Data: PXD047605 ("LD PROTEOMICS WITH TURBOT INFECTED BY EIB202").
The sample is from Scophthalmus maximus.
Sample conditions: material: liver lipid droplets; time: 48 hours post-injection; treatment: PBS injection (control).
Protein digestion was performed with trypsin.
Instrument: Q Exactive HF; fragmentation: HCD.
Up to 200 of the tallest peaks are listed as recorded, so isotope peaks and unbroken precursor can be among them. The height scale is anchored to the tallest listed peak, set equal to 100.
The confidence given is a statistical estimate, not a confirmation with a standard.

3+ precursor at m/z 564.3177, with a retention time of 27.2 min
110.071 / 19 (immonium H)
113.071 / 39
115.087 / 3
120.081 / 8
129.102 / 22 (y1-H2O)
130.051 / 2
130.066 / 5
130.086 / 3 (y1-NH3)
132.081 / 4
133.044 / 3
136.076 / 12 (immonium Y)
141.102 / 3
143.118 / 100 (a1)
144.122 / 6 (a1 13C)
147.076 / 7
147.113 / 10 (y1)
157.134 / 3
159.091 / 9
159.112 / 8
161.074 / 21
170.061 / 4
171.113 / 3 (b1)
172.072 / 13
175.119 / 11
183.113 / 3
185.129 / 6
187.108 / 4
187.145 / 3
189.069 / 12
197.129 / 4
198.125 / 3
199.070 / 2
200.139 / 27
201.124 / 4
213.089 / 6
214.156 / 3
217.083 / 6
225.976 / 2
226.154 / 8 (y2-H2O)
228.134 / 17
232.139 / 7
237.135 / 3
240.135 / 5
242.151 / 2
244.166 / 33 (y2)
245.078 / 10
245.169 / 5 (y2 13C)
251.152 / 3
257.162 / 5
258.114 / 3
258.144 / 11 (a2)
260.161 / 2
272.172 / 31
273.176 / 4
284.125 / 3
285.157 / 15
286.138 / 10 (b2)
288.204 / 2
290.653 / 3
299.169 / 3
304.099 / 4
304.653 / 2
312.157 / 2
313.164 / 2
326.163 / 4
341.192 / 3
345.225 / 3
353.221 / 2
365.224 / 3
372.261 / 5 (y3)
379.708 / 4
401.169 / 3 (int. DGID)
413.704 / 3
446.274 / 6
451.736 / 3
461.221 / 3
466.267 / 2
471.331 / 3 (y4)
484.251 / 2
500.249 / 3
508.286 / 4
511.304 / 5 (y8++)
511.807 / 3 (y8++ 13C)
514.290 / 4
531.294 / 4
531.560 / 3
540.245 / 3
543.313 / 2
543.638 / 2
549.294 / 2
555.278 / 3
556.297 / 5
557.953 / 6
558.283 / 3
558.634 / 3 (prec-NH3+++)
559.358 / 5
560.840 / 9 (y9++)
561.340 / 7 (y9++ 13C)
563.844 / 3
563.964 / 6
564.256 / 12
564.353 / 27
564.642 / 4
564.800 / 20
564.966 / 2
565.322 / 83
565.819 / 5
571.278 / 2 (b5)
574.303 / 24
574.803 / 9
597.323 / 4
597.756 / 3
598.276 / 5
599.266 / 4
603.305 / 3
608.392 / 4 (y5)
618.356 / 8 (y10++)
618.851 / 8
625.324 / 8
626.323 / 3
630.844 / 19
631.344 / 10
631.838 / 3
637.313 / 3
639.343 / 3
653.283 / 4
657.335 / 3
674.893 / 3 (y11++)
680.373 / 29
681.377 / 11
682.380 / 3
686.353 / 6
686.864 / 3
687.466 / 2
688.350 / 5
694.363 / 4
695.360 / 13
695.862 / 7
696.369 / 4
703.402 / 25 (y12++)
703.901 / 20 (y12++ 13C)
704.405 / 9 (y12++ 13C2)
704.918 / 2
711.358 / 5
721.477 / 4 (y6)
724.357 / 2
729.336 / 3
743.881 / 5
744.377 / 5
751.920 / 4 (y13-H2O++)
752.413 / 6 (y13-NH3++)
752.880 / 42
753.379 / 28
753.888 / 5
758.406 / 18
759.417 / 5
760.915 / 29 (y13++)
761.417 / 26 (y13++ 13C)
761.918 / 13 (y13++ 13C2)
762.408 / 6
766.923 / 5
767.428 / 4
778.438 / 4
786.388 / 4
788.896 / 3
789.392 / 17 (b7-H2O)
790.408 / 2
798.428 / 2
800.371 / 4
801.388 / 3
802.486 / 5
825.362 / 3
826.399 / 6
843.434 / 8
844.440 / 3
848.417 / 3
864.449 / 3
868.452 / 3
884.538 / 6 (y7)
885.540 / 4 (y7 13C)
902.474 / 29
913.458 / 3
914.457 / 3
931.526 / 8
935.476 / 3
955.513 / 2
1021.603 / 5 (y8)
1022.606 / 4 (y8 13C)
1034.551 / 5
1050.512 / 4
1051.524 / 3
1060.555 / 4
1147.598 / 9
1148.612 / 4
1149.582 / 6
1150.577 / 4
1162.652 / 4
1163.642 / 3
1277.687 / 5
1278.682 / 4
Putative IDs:
  (cam)-IDGIDVHYLHVKPK (0.85)
  something unlisted (0.15)
PTMs: carbamidomethylation on the N-terminus
Monoisotopic mass: 1689.9202 Da
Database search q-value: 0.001
Precursor neutral mass: 1689.931 Da